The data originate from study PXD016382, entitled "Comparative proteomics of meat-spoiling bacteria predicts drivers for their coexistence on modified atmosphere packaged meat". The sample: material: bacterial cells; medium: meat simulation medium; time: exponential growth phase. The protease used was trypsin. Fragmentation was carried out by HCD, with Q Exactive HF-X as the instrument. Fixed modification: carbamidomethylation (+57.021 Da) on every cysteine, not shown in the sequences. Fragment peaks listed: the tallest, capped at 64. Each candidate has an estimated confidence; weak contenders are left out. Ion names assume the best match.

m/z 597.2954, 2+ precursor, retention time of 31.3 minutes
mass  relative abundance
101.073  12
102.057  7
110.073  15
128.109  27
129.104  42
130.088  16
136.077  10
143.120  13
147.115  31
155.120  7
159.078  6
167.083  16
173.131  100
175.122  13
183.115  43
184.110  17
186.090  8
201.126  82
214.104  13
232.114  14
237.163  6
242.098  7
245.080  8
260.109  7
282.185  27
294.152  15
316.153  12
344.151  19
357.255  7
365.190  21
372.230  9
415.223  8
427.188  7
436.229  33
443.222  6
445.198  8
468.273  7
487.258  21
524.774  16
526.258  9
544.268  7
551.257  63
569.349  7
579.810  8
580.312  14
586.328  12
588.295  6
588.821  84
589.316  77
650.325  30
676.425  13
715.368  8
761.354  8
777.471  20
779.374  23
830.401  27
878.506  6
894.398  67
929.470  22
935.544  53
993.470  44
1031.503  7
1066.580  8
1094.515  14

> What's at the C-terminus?
Lysine, K.

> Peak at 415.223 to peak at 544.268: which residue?
The interval measures 129.045 and matches glutamate (E), residue mass 129.043.

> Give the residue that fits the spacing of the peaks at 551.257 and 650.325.
For a gap of 99.068, the match is valine (V), with residue mass 99.068.

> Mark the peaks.
147.115 (y1 +K), 294.152 (y2 +M[+15.9949]), 365.190 (y3 +A), 436.229 (y4 +A), 551.257 (y5 +N[+0.9840]), 650.325 (y6 +V), 779.374 (y7 +E), 894.398 (y8 +D), 993.470 (y9 +V), 1094.515 (y10 +T), 201.126 (b2 +VT), 415.223 (b4 +VD), 544.268 (b5 +E), 129.104 (y1-H2O), 130.088 (y1-NH3), 372.230 (y4-CH4SO), 487.258 (y5-CH4SO), 586.328 (y6-CH4SO), 715.368 (y7-CH4SO), 761.354 (y7-H2O), 830.401 (y8-CH4SO), 929.470 (y9-CH4SO), 183.115 (b2-H2O), 282.185 (b3-H2O), 526.258 (b5-H2O), 173.131 (a2), 588.295 (p-H2O²⁺), 245.080 (internal-DE), 316.153 (internal-TVD), 344.151 (internal-VDE), 443.222 (internal-VDEV), 445.198 (internal-TVDE), 102.057 (Imm-E)

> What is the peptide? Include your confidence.
VTVDEVN[+0.9840]AAM[+15.9949]K (almost certain, 99%)

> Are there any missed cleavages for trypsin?
No site was missed.